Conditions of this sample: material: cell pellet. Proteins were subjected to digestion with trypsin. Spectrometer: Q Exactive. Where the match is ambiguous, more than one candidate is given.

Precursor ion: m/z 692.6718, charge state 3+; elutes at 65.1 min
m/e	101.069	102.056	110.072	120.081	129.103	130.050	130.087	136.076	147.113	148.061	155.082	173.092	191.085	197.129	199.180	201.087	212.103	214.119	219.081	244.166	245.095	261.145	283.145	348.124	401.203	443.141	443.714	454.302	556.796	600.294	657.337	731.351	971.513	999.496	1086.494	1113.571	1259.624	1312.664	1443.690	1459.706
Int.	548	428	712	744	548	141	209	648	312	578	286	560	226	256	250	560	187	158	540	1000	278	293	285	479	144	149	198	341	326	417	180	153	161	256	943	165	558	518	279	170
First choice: AEPNKDFFHIIM[Oxidation]PMQIE, probability 0.65; else AEPNKDFFHIIMPM[Oxidation]QIE, probability 0.25
Too few site-determining ions to place the modification firmly.
Source protein: Beta sliding clamp (dnaN, A0A0B7GV75) | Residues: 351-367 | Observed mass: 2074.994 Da
Peak identities, taking the likeliest candidate:
ion	m/z
y1	148.061
y2	261.145
b2	201.087
b9	1086.494
b10 2+	600.294
b11	1312.664
b12	1459.706
y1-H2O	130.050
a2	173.092
immonium Q	101.069
immonium E	102.056
immonium H	110.072
immonium F	120.081